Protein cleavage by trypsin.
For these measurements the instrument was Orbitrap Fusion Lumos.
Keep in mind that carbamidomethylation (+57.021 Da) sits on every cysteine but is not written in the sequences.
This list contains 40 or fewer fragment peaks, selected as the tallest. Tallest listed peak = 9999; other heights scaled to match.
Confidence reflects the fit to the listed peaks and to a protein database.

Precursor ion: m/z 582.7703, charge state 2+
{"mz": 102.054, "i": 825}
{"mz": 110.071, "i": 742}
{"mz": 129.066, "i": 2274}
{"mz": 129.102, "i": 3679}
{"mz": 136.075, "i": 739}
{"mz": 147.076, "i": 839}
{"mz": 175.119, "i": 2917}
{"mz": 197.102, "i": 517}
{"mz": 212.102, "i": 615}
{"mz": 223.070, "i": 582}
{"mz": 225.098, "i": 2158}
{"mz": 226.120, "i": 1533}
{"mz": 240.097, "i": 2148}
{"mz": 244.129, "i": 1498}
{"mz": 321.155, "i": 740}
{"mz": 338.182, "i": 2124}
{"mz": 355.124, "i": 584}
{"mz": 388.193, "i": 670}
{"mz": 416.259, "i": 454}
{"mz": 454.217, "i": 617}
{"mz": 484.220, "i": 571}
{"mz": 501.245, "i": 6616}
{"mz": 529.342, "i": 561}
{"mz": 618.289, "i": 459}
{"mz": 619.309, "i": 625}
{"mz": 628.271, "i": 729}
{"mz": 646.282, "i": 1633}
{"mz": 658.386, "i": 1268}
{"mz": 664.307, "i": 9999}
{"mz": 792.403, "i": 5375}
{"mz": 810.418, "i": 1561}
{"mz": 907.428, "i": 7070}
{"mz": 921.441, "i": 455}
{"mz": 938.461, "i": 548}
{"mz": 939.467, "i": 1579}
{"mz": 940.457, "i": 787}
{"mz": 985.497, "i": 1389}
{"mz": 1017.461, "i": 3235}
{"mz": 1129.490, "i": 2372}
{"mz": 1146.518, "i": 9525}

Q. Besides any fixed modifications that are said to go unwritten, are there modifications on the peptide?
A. The answer is no.

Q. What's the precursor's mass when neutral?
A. Mass (neutral) 1163.526 Da, computed as (m/z − 1.00728) × 2.

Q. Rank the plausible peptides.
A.
* EQDKYYYR	near certain, 99%

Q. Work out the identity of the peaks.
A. 102.05 a1, 136.08 imm. Y, 175.12 y1, 240.10 b2-H2O, 244.13 int. DK, 321.16 y2-NH3, 338.18 y2, 355.12 b3-H2O, 388.19 y5-NH3²⁺, 454.22 y6²⁺, 484.22 y3-NH3, 501.25 y3, 618.29 int. KYYY, 646.28 b5-H2O, 792.40 y5, 907.43 y6